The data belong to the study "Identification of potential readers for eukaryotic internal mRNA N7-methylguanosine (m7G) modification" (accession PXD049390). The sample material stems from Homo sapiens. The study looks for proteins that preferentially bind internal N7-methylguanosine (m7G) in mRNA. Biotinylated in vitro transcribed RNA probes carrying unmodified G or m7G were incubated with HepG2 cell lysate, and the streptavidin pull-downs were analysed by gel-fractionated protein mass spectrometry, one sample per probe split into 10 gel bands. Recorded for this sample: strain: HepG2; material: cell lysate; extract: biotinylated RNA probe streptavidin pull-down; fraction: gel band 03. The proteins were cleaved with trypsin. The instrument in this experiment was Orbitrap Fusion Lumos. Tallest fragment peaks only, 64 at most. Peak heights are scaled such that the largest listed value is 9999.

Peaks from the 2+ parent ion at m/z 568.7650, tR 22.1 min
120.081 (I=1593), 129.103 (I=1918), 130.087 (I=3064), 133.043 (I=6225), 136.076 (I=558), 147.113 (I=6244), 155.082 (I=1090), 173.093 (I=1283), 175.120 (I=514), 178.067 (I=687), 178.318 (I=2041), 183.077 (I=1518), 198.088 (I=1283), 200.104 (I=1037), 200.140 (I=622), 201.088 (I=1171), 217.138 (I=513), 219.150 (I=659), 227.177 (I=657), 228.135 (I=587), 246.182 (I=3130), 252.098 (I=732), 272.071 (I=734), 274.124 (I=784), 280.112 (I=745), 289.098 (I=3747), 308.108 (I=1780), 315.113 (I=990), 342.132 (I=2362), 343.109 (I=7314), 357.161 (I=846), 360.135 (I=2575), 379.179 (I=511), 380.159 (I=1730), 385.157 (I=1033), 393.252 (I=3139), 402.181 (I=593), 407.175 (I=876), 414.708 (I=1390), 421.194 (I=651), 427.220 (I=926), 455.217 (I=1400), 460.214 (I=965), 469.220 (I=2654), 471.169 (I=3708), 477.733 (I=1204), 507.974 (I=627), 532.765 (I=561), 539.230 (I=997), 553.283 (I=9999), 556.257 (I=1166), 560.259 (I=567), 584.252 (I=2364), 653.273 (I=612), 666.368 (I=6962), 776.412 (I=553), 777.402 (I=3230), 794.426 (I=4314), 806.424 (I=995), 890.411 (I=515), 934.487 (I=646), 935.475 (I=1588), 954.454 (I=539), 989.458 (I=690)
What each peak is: F immonium (120.081), y1-H2O (129.103), y1-NH3 (130.087), C(cam) immonium (133.043), y1 (147.113), a2 (155.082), b2 (183.077), y2 (246.182), internal-IC(cam) (274.124), internal-C(cam)F-CO (280.112), internal-C(cam)Q (289.098), internal-C(cam)F (308.108), a3 (315.113), b3 (343.109), internal-AC(cam)Q (360.135), y3 (393.252), internal-C(cam)QI (402.181), internal-C(cam)FV (407.175), internal-IC(cam)F (421.194), y7-NH3++ (469.220), b4 (471.169), y7++ (477.733), y4 (553.283), a5 (556.257), prec-NH3++ (560.259), b5 (584.252), y5 (666.368), y6-NH3 (777.402), y6 (794.426), y7 (954.454)
Candidate peptides:
- (pyro)-QAC(cam)QIC(cam)FVK, probability 0.99
Mods: cyclisation to pyroglutamate on the N-terminus, carbamidomethylation on C3 and carbamidomethylation on C6
Elemental formula: C49H77N13O14S2
Calculated monoisotopic mass: 1135.5154 Da
Error: +0.0 ppm
Explained intensity: 73%
Protein match: Zinc finger CCCH domain-containing protein 7A (ZC3H7A, Q8IWR0)
Organism: Homo sapiens
Observed mass: 1135.515 Da
Order not shown by the fragments: Q1-A2